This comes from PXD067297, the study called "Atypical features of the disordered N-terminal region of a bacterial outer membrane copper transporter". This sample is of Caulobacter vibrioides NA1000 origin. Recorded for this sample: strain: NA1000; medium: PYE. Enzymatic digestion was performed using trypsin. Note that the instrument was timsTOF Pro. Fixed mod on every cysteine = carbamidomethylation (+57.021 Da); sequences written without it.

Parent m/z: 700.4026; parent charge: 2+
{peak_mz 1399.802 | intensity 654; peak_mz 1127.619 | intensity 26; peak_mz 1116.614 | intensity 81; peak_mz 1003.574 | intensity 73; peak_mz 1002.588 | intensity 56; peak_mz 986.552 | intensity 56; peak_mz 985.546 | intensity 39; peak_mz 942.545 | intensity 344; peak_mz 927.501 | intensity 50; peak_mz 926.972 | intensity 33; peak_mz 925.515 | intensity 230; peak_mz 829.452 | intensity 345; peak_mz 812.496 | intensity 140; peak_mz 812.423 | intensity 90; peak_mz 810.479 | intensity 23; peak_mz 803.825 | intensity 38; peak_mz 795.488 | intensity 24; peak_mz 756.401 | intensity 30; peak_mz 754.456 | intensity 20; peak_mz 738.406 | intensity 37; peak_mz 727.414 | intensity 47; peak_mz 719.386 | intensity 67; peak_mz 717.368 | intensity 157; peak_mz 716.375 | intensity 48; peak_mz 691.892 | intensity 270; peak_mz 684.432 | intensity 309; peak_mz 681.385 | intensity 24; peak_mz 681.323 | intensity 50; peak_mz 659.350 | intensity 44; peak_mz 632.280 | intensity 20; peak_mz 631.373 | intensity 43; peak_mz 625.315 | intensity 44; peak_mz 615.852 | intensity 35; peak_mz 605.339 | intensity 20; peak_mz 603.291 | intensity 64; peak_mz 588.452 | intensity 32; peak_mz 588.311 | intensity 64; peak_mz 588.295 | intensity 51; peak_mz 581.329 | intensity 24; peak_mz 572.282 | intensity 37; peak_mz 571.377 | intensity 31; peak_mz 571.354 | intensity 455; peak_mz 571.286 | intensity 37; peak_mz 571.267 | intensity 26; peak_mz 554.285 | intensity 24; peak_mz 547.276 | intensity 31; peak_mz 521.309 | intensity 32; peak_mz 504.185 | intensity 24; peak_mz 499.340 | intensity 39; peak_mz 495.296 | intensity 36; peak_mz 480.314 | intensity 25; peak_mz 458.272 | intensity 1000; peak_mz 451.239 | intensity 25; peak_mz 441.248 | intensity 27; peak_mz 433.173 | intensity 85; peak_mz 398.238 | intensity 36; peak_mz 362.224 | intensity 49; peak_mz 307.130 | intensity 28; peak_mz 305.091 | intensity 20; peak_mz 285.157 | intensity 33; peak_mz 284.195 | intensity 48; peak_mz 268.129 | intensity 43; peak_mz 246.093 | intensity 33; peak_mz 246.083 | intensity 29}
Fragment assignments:
y4: 458.272
y5 +I: 571.354
y6 +I: 684.432
y7 +Q: 812.496
y9 +NW(kyn): 1116.614
b3 +LGL: 284.195
b4 +N: 398.238
b5 +W(kyn): 588.311
b6 +Q: 716.375
b7 +I: 829.452
b8 +I: 942.545
y4-NH3: 441.248
y8-NH3: 985.546
b5-NH3: 571.286
b7-NH3: 812.423
b8-NH3: 925.515
p-NH3++: 691.892
p: 1399.802
int. GLN: 285.157
Sequences that fit:
* LGLNW(kyn)QIIPSVR [uncertain, 45%]
* IGLNW(kyn)QIIPSVR [uncertain, 45%]
These differ only by I and L, which have the same mass.